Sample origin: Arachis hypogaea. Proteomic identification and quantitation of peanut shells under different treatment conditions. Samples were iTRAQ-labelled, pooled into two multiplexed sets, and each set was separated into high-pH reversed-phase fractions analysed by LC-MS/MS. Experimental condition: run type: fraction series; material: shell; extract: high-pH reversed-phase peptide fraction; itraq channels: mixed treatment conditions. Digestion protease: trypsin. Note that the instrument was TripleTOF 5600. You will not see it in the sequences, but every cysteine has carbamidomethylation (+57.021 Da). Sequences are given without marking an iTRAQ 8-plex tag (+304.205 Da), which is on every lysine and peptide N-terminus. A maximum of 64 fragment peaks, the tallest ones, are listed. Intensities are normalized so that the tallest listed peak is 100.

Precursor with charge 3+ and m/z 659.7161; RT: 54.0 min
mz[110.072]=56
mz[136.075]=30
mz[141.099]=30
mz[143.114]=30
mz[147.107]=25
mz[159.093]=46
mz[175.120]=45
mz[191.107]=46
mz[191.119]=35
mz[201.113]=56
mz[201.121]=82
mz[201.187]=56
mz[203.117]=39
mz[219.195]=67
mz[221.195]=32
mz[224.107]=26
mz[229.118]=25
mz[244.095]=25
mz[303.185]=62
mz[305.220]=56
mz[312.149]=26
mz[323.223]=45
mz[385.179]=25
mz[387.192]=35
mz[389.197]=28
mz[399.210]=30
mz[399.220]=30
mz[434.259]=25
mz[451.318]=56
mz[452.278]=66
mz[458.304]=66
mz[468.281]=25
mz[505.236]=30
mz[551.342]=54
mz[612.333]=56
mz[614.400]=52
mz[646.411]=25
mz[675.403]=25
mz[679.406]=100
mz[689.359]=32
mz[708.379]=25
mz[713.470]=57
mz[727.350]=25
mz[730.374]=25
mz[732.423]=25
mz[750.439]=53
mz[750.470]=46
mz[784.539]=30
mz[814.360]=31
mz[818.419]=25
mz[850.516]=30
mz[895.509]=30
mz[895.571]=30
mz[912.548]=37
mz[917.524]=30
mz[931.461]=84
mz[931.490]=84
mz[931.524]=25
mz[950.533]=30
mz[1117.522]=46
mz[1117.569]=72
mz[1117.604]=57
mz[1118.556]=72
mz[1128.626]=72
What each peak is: 175.120 = y1 | 458.304 = y4 | 614.400 = y6 | 713.470 = y7 | 912.548 = y9 | 1128.626 = y11 | 452.278 = b1 | 551.342 = b2 | 679.406 = b3 | 750.439 = b4 | 732.423 = b4-18
Best match: FVQAVTDQAVGVGLIR
Reliability: firm
Modified residues: only the fixed ones | Molecular formula: C82[13C]7H149N24[15N]O25 | Calculated mass: 1976.1362 Da | Precursor mass error: -4.9 ppm | Intensity explained: 23% | Cleavages seen: 10 of 15 | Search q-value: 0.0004 | Observed mass: 1976.126 Da | Order not fixed by the main ion series: T6-D7, Q8-A9, G11-V12, G13-I15